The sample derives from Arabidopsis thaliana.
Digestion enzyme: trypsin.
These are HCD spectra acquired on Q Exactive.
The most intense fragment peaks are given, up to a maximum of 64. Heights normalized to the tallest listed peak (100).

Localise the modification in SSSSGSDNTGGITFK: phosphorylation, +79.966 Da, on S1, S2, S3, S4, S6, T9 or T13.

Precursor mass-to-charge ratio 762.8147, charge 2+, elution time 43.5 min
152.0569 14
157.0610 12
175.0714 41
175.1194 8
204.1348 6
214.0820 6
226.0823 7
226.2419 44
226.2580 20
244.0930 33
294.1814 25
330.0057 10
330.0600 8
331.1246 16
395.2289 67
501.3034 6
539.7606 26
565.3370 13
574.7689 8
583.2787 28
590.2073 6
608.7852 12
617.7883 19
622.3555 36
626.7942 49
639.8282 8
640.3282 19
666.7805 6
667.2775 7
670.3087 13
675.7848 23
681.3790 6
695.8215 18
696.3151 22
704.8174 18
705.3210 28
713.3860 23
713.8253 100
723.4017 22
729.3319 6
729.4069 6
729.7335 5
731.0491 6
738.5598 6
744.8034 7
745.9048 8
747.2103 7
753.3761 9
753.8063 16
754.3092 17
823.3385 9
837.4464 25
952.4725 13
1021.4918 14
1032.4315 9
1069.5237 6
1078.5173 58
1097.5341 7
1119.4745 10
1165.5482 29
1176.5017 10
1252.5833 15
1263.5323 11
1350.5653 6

y10+ at 1119.4745 and y11+ at 1176.5017 will fit S6 but will not fit S4. A modification at S6 accounts for y10+ at 1119.4745, y11+ at 1176.5017 and y12+ at 1263.5323, whereas one at S3 does not. With the modification on S6 there is a fit to y7+ at 723.4017, y8+ at 837.4464 and y9+ at 952.4725; with it on T9 there is not. The residue carrying it is S6: SSSSGS[+79.9663]DNTGGITFK.

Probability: 99%
Marked peaks: y2+ = 294.1814, y3+ = 395.2289, y5+ = 565.3370, y6+ = 622.3555, y7+ = 723.4017, y8+ = 837.4464, y9+ = 952.4725, y10+ = 1119.4745, y11+ = 1176.5017, y12+ = 1263.5323, y13+ = 1350.5653, y13++ = 675.7848, b2+ = 175.0714, y10-H3PO4+ = 1021.4918, y11-H3PO4+ = 1078.5173, y11-H3PO4++ = 539.7606, y12-H3PO4+ = 1165.5482, y12-H3PO4++ = 583.2787, y13-H3PO4+ = 1252.5833, y13-H3PO4++ = 626.7942, y13-H2O++ = 666.7805, y13-NH3++ = 667.2775, y14-H3PO4++ = 670.3087, b2-H2O+ = 157.0610, b3-H2O+ = 244.0930, b4-H2O+ = 331.1246, b7-H3PO4+ = 590.2073, b12-H3PO4+ = 1032.4315, precursor-H3PO4++ = 713.8253, precursor-H2O++ = 753.8063, precursor-NH3++ = 754.3092